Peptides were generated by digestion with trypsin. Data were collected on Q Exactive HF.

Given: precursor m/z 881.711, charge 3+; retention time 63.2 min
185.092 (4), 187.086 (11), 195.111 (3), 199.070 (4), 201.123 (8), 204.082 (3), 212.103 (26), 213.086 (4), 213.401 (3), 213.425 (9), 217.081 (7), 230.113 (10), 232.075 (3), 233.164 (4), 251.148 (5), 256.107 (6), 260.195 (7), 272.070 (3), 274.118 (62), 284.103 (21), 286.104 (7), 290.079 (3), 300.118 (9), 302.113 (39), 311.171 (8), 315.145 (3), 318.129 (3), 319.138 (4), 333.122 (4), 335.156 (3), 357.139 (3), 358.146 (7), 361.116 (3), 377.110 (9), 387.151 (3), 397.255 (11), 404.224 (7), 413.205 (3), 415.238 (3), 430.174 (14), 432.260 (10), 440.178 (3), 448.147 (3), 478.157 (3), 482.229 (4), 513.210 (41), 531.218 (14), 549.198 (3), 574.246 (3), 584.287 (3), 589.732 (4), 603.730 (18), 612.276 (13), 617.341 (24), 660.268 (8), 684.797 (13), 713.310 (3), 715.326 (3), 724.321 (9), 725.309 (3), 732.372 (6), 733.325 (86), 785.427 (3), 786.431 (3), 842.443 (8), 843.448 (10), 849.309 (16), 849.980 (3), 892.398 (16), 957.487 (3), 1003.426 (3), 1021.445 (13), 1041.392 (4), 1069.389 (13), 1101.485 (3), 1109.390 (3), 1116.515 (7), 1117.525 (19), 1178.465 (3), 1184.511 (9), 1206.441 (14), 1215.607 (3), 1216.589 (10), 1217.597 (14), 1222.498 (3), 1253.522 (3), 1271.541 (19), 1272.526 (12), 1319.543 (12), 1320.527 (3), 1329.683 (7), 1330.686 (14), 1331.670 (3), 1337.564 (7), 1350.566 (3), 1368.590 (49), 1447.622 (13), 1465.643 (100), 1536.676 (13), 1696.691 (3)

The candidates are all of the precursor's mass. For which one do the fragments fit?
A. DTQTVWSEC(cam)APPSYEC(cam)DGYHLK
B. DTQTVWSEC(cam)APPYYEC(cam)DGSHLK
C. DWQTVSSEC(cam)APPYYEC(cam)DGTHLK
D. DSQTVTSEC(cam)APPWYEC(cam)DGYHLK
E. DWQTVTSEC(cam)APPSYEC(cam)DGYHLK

E, sequence DWQTVTSEC(cam)APPSYEC(cam)DGYHLK.

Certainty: confident, 99%
Ions assigned:
  260.195 y2
  397.255 y3
  617.341 y5
  732.372 y6
  892.398 y7
  1021.445 y8
  1184.511 y9
  1271.541 y10
  1368.590 y11
  684.797 y11++
  1465.643 y12
  733.325 y12++
  1536.676 y13
  1696.691 y14
  302.113 b2
  430.174 b3
  531.218 b4
  1178.465 b10
  1003.426 y8-H2O
  1253.522 y10-H2O
  1350.566 y11-H2O
  1447.622 y12-H2O
  724.321 y12-H2O++
  284.103 b2-H2O
  513.210 b4-H2O
  612.276 b5-H2O
  274.118 a2
  185.092 int. PS
  195.111 int. PP
  199.070 int. SE-H2O
  201.123 int. TV
  204.082 int. C(cam)A-CO
  212.103 int. QT-H2O
  217.081 int. SE
  230.113 int. QT
  232.075 int. C(cam)A
  251.148 int. HL
  272.070 int. EC(cam)-H2O
  290.079 int. EC(cam)
  300.118 int. TSE-H2O
  315.145 int. WQ
  318.129 int. TSE
  361.116 int. EC(cam)A
  377.110 int. SEC(cam)
  448.147 int. SEC(cam)A
  478.157 int. TSEC(cam)